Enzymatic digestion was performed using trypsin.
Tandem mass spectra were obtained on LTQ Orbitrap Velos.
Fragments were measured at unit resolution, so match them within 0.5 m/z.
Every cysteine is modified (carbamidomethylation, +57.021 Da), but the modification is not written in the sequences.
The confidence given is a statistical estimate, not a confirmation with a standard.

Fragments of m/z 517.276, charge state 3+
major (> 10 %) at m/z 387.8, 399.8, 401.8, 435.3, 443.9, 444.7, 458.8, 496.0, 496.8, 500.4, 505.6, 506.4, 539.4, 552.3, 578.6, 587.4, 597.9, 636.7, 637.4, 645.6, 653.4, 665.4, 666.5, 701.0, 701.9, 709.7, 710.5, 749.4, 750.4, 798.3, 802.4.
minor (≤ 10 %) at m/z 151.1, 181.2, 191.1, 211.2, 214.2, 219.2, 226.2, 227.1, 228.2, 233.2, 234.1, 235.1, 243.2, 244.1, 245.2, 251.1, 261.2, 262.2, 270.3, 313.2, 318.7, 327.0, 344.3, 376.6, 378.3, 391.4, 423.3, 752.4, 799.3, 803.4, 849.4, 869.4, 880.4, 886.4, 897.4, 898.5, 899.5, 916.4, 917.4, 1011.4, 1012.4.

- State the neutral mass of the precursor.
  Multiplying (m/z − 1.00728) by 3 gives a neutral mass of 1548.806 Da.

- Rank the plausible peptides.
  AFHNEAQVNPER[Label:13C(6)]K[Label:2H(4)]
Estimated confidence: almost certain, 99%

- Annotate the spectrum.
  191.1 → a2
270.3 → y4 2+
313.2 → y2
376.6 → y6 2+
399.8 → b7 2+
444.7 → y11 3+
539.4 → y4
597.9 → y10 2+
653.4 → y5
666.5 → y11 2+
752.4 → y6
798.3 → b7
799.3 → b7 iso1
897.4 → b8
898.5 → b8 iso1
1011.4 → b9
1012.4 → b9 iso1

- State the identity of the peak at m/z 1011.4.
  The peak at m/z 1011.4 belongs to b9, i.e. the first 9 residues (AFHNEAQVN), charge 1+.